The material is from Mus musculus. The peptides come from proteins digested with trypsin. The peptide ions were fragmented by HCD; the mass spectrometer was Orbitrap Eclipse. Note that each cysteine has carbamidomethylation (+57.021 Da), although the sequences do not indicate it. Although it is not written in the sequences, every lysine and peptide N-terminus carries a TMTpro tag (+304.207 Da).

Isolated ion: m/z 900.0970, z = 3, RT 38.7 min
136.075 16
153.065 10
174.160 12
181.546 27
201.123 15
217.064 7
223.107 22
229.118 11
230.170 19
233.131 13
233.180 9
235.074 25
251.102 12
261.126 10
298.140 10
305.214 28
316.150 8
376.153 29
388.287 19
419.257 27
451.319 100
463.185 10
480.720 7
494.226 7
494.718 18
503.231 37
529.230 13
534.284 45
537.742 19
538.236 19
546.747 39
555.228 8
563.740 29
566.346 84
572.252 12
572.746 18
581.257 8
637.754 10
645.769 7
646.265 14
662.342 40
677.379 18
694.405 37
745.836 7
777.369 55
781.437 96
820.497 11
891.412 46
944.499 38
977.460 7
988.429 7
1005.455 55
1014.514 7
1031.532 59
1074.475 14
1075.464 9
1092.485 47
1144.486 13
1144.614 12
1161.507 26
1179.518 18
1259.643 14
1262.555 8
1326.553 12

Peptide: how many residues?
A total of 18 residues.

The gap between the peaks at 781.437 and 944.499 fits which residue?
The gap is 163.062, which matches tyrosine (Y), residue mass 163.063.

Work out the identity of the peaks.
451.319	y1 +K
566.346	y2 +D
694.405	y3 +Q
781.437	y4 +S
944.499	y5 +Y
1031.532	y6 +S
1144.614	y7 +I
1259.643	y8 +D
419.257	b1 +N
534.284	b2 +D
662.342	b3 +Q
777.369	b4 +D
891.412	b5 +N
1005.455	b6 +N
1092.485	b7 +S
1179.518	b8 +S
1326.553	b9 +M[Oxidation]
677.379	y3-NH3
1014.514	y6-NH3
988.429	b6-NH3
1074.475	b7-H2O
1075.464	b7-NH3
1161.507	b8-H2O
1262.555	b9-CH4SO
977.460	a6
201.123	internal IS
217.064	internal SM[Oxidation]-H2O
223.107	internal SY-CO
229.118	internal ID
233.131	internal M[Oxidation]I-CO
235.074	internal SM[Oxidation]
251.102	internal SY
261.126	internal M[Oxidation]I
298.140	internal DIS-H2O
316.150	internal DIS
376.153	internal M[Oxidation]ID
463.185	internal SM[Oxidation]ID
136.075	Y immonium
305.214	cleaved tag

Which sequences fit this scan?
  NDQDNNSSM[Oxidation]IDISYSQDK | 99%

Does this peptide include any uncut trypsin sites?
Zero missed sites.